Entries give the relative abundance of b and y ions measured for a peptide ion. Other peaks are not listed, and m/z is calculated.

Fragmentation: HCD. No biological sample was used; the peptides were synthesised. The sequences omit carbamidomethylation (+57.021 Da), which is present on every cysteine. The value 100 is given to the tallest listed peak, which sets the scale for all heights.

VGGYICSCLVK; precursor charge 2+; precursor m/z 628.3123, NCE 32
147.113	13	y1
157.097	18	b2
214.119	22	b3
246.181	7	y2
359.265	4	y3
377.182	16	b4
383.683	1	y6²⁺
440.225	11	y7²⁺
490.266	2	b5
519.296	7	y4
521.757	3	y8²⁺
606.328	26	y5
766.359	100	y6
879.443	65	y7
897.359	1	b8
1010.443	2	b9
1042.506	9	y8
1099.527	21	y9
1156.549	49	y10

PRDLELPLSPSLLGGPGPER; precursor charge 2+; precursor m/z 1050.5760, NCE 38
175.119	43	y1
254.161	38	b2
369.188	39	b3
401.214	8	y3
458.236	2	y4
482.272	9	b4
555.289	16	y5
603.330	1	b11²⁺
611.315	75	b5
612.310	21	y6
669.331	14	y7
724.399	31	b6
782.416	9	y8
821.452	1	b7
895.500	6	y9
934.536	12	b8
982.532	4	y10
1002.050	9	y19²⁺
1021.568	12	b9
1079.584	42	y11
1166.616	24	y12
1205.652	2	b11
1279.700	11	y13
1318.737	6	b12
1376.753	100	y14
1431.821	5	b13
1488.842	6	b14
1489.837	29	y15
1545.864	9	b15
1618.880	5	y16
1731.964	6	y17
1846.991	5	y18

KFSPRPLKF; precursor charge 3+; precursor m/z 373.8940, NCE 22
166.086	34	y1
276.171	2	b2
294.181	4	y2
308.682	1	b5²⁺
363.203	3	b3
379.240	15	y6²⁺
413.750	10	b7²⁺
422.756	37	y7²⁺
477.798	23	b8²⁺
496.290	100	y8²⁺
504.318	4	y4
757.472	10	y6
826.493	13	b7
844.504	5	y7